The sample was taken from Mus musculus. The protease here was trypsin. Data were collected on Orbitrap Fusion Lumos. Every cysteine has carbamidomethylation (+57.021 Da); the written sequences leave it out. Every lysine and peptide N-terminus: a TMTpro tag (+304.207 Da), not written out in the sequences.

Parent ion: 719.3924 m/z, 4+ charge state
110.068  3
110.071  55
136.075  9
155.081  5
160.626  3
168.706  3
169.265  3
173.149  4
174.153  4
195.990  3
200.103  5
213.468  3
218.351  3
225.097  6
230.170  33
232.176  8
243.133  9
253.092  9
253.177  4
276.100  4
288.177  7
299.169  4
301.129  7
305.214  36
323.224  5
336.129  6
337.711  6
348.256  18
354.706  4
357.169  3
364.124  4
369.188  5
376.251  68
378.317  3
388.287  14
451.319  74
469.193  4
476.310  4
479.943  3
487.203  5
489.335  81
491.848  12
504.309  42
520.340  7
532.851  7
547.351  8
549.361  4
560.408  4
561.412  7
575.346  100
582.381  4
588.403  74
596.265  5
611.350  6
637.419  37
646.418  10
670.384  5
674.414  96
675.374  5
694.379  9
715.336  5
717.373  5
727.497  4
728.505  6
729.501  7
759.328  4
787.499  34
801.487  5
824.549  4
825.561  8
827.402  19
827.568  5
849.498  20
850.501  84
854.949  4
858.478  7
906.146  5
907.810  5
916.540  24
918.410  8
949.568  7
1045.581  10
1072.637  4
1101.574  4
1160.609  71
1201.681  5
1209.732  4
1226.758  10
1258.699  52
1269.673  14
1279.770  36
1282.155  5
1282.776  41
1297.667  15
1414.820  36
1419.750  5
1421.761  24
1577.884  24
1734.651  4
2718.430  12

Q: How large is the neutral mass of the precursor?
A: Result 2873.540 Da; calc: (m/z − 1.00728) × 4.

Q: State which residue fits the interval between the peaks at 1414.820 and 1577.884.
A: Gap 163.064: tyrosine (Y), residue mass 163.063.

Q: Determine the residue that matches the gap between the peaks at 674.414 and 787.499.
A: Peak-to-peak difference 113.085; matches leucine or isoleucine (L/I), residue mass 113.084.

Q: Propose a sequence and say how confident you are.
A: AQAVLEEDHYGMEDVKK, 99%

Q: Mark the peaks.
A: 451.319 y1; 491.848 y3++; 549.361 y4++; 1226.758 y5; 1414.820 y7; 1577.884 y8; 376.251 b1; 504.309 b2; 575.346 b3; 674.414 b4; 787.499 b5; 916.540 b6; 1045.581 b7; 1160.609 b8; 1297.667 b9; 1209.732 y5-NH3; 348.256 a1; 476.310 a2; 547.351 a3; 646.418 a4; 1269.673 a9; 200.103 internal QA; 225.097 internal DH-CO; 243.133 internal LE; 253.092 internal DH; 299.169 internal QAV; 301.129 internal HY; 487.203 internal LEED; 110.071 Imm-H; 136.075 Imm-Y; 305.214 whole tag

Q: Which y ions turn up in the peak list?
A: y1, y3, y4, y5, y7 and y8.